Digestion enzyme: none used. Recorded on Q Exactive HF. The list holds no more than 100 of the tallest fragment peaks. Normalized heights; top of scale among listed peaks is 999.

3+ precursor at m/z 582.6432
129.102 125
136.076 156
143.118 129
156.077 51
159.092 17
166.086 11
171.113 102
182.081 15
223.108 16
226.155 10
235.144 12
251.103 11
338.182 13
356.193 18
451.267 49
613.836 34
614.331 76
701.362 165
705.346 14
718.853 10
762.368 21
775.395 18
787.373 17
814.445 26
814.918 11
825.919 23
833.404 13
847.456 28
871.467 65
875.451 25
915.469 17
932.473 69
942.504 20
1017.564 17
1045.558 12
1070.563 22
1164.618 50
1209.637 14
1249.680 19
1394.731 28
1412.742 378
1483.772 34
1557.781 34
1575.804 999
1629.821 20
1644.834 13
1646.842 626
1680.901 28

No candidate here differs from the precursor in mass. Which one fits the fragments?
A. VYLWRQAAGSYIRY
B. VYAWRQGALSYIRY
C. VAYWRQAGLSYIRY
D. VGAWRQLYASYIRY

Selected: C, VAYWRQAGLSYIRY.

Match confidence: 0.99
Peak assignments:
- y1, 182.081
- y2, 338.182
- y3, 451.267
- y4, 614.331
- y5, 701.362
- y6, 814.445
- y7, 871.467
- y8, 942.504
- y9, 1070.563
- y10++, 613.836
- y11, 1412.742
- y12, 1575.804
- y13, 1646.842
- b2, 171.113
- b7, 875.451
- b8, 932.473
- b9, 1045.558
- y10-NH3, 1209.637
- y11-H2O, 1394.731
- y13-NH3, 1629.821
- y13-H2O++, 814.918
- a2, 143.118
- a7, 847.456
- a9, 1017.564
- internal SY-CO, 223.108
- internal SY, 251.103
- Imm-Y, 136.076
- Imm-W, 159.092